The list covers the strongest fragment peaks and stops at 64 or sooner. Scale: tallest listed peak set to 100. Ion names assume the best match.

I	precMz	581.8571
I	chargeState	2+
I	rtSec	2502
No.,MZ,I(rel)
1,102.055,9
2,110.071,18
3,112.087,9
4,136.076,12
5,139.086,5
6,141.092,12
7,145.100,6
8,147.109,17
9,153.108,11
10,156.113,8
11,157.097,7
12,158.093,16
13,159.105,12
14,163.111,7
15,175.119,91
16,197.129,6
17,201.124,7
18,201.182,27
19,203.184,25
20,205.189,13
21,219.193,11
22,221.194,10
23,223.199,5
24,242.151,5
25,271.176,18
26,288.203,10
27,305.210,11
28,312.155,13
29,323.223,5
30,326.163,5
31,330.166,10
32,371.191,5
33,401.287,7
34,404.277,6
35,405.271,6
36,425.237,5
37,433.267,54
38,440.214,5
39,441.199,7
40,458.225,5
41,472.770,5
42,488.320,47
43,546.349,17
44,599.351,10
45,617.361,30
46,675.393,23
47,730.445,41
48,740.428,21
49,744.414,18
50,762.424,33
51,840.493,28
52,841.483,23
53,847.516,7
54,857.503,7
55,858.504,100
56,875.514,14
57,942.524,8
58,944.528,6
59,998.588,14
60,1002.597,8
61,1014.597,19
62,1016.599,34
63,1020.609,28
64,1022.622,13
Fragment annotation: y1 175.12; b1 433.27; y4 488.32; y6 730.45; b4 762.42; y5 617.36; b3 675.39; b4-18 744.41; y2-17 271.18; b2 546.35; y1-17 158.09; b5 875.51; internal LES-18 312.16; internal LES 330.17; y5-18 599.35; y2 288.20; imm(R-17) 112.09; imm(E) 102.06; internal SL 201.12; b5-18 857.50; y3 401.29; a5 847.52; a1 405.27
Possible sequences:
1. [+304.2054]-QLESLIR (prob. 0.99)
Formula: C44[13C]7H91N14[15N]O15; Theoretical neutral mass: 1161.7024 Da; Precursor mass error: -2.4 ppm; Share of listed intensity explained: 46%; Cleavages seen: 6 of 6; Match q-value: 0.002; Observed mass: 1161.700 Da

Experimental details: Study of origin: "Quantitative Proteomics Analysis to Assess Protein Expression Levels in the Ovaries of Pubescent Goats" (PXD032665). The origin of the sample is Capra hircus. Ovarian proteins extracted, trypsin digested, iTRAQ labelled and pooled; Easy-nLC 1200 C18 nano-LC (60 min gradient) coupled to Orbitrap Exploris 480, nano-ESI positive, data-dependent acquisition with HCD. Conditions of this sample: strain: Anhui white goat; material: ovary; itraq mix: prepubertal and pubertal ovaries. Digestion protease: trypsin.